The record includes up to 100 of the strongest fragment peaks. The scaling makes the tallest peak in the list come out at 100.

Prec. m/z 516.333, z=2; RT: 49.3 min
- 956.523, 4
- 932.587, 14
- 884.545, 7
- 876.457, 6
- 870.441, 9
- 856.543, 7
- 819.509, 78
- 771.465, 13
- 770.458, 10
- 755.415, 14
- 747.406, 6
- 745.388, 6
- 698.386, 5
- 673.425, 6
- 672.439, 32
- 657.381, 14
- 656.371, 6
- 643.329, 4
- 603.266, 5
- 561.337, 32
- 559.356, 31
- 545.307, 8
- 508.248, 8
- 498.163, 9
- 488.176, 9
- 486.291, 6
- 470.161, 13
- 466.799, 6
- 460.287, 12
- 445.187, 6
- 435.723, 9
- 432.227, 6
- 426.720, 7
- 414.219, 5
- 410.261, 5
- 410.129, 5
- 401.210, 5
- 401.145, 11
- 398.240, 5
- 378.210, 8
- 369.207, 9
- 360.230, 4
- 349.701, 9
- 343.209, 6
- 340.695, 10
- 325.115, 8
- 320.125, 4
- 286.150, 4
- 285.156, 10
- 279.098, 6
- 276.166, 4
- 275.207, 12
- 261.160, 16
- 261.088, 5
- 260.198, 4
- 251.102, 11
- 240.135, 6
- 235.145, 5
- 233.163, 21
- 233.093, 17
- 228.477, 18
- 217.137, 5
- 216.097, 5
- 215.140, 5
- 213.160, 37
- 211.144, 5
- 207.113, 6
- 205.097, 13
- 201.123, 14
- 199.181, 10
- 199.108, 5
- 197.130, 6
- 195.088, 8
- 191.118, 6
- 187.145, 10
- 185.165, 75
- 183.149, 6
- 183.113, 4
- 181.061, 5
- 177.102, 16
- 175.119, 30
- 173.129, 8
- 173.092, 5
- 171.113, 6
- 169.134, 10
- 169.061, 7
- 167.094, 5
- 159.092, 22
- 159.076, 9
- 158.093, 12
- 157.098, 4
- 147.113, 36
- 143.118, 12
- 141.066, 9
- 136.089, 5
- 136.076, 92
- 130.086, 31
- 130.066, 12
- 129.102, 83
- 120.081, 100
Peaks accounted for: {"y1": 147.113, "y2": 275.207, "y5": 559.356, "y6": 672.439, "y7": 819.509, "y7²⁺": 410.261, "y8": 932.587, "y8²⁺": 466.799, "b2": 213.160, "b3": 360.230, "y1-H2O": 129.102, "y1-NH3": 130.086, "a2": 185.165, "internal LGN": 285.156, "internal LGNL": 398.240, "internal FLGN": 432.227, "F immonium": 120.081}
Interpretation: VLFLGNLKK
P(correct): 0.99
Not ruled out: -
Modified residues: none | Elemental formula: C50H86N12O11 | Backbone bonds with an ion: 6 of 8 | Species: Homo sapiens | Order not fixed by the main ion series: G5-L7

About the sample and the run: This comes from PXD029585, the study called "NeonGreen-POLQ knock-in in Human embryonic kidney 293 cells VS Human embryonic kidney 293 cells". This sample is of Homo sapiens origin. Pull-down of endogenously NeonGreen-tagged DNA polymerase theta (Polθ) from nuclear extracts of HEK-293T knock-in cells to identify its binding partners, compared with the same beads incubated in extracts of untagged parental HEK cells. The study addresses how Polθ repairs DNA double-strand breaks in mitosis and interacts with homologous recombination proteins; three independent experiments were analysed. Recorded for this sample: strain: HEK-293T; material: nuclear extract; extract: mNeonGreen-Trap immunoprecipitation. Digestion: trypsin. Acquisition details: instrument Orbitrap Exploris 480, fragmentation HCD.